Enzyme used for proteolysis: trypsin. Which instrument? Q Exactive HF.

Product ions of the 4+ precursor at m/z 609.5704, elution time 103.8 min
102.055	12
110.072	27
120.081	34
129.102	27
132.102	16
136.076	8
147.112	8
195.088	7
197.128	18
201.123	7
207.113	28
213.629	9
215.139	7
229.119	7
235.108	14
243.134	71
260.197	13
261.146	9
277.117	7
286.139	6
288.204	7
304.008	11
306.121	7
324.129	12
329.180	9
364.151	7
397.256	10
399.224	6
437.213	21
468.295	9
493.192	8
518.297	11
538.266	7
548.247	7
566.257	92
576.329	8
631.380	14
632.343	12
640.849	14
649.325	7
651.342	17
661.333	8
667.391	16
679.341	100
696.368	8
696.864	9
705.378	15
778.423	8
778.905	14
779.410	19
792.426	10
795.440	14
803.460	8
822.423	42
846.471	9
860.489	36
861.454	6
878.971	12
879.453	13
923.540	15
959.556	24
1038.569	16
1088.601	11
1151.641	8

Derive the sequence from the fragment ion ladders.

In neutral form, the 4+ precursor at m/z 609.5704 has a mass of 2434.252 Da.

Starting from water plus a proton (19.018), the y series reads from the C-terminus:
y1 147.112: +128.094 = K
y2 260.197: +113.085 = L/I
y3 397.256: +137.059 = H
y4 468.295: +71.039 = A
y6 667.391: +199.096 = possibly A + Q (order not shown)
y7 795.440: +128.049 = Q
y8 923.540: +128.100 = K
y9 1038.569: +115.029 = D
y10 1151.641: +113.072 = L/I
Gap from the last y ion to MH+: 1283.62 = a stretch of undetermined residues

Series: b; read from: N-terminus; start: a proton (1.007):
b2 195.088: +194.081 = possibly G + H (order not shown)
b3 324.129: +129.041 = E
b4 437.213: +113.084 = L/I
b5 566.257: +129.044 = E
b6 679.341: +113.084 = L/I
b7 792.426: +113.085 = L/I
b8 879.453: +87.027 = S

Between the cleavages of b 879.453 and y 1151.641, by the precursor mass: 405.17 = a stretch of undetermined residues

These steps get as far as [194.081 Da]ELELLS[405.17 Da]LDKQ[199.096 Da]AHLK, leaving the gaps open. Any L could be I.

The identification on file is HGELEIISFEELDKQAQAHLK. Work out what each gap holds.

HG weighs 194.080, for the gap of 194.081.
FEE weighs 405.154, for the gap of 405.17.
AQ weighs 199.096, for the gap of 199.096.
Total: 2434.249 Da calculated, 2434.252 Da from the precursor.

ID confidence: very strong
Ions assigned: 679.341 b6, 566.257 b5, 243.134 internal-EL, 822.423 y14++, 120.081 F immonium, 207.113 internal-SF-CO, 129.102 y1-H2O, 110.072 H immonium, 437.213 b4, 779.410 y13++ isotope, 651.342 a6, 1038.569 y9, 667.391 y6, 705.378 y12++, 923.540 y8, 640.849 y11++, 778.905 y13++, 795.440 y7, 235.108 internal-SF, 879.453 b8, 260.197 y2, 102.055 E immonium, 632.343 y11-NH3++, 878.971 y15++, 324.129 b3, 397.256 y3, 792.426 b7, 468.295 y4, 696.864 y12-NH3++, 661.333 b6-H2O, 1151.641 y10, 696.368 y12-H2O++, 147.112 y1, 493.192 internal-SFEE, 576.329 y10++, 778.423 y7-NH3, 364.151 internal-SFE, 277.117 internal-FE, 538.266 a5, 201.123 internal-IS, 215.139 internal-EL-CO, 548.247 b5-H2O, 306.121 b3-H2O, 229.119 internal-LD, 195.088 b2, 861.454 b8-H2O
Probably mixed in: FKEIITAGVEL, 2+, precursor 610.35. Ions: 132.102 y1, 261.146 y2, 518.297 b4, 631.380 b5, 803.460 b7, 860.489 b8, 959.556 b9, 1088.601 b10